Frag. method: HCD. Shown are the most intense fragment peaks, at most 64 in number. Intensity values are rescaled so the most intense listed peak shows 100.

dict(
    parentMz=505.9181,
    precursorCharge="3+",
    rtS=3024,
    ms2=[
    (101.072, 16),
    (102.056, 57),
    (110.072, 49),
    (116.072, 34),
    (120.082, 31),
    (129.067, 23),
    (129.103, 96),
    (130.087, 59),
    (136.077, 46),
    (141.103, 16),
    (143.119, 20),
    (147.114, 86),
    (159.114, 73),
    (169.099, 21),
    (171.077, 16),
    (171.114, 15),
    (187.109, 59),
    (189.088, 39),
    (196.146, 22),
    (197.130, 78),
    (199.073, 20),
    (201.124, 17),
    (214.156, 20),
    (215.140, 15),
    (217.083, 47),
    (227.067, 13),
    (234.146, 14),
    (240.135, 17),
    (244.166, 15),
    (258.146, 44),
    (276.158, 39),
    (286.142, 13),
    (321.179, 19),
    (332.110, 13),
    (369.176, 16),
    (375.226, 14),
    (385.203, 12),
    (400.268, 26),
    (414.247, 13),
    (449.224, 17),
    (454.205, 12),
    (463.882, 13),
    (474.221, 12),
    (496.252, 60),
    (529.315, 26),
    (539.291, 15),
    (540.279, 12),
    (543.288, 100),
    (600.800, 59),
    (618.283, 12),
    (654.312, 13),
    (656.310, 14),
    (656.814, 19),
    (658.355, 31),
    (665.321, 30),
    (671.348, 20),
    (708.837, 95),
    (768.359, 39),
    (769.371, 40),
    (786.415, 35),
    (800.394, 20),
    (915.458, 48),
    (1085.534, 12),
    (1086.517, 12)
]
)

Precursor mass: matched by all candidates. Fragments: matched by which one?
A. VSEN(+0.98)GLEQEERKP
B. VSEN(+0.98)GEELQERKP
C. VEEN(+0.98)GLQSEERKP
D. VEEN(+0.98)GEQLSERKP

Option: A; peptide: VSEN(+0.98)GLEQEERKP.

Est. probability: 99%
Fragment matches: {"imm(Q)": 101.072, "imm(E)": 102.056, "y1": 116.072, "a2": 159.114, "b2-18": 169.099, "b2": 187.109, "y2": 244.166, "internal N(+0.98)GL": 286.142, "internal SEN(+0.98)": 332.110, "y3": 400.268, "internal ERK": 414.247, "y7-18^2": 449.224, "y4": 529.315, "y9^2": 543.288, "y10^2": 600.800, "y11-18^2": 656.310, "y11-17^2": 656.814, "y5": 658.355, "y11^2": 665.321, "y12^2": 708.837, "y6": 786.415, "y7": 915.458}